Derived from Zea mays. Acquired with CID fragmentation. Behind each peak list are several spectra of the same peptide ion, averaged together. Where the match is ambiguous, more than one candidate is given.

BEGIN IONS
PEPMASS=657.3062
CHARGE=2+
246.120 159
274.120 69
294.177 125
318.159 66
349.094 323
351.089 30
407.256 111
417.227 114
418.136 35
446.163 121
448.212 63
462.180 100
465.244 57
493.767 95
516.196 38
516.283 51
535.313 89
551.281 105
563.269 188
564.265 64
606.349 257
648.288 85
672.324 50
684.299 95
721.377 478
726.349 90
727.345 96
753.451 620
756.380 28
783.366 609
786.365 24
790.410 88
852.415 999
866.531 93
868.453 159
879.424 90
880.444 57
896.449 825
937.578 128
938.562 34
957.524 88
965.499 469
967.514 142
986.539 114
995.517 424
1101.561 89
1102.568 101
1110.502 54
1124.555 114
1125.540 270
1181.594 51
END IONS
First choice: GMC(cam)IMDAQIFK 99%
Modified residues: carbamidomethylation on C3
Calculated mass: 1312.5978 Da
Annotated peaks: y(2) at 294.177; b(3) at 349.094; y(3) at 407.256; int. MDAQ at 446.163; b(4) at 462.180; y(4) at 535.313; y(9)++ at 563.269; y(5) at 606.349; parent-H2O++ at 648.288; y(6) at 721.377; y(7) at 852.415; y(8) at 965.499; y(9) at 1125.540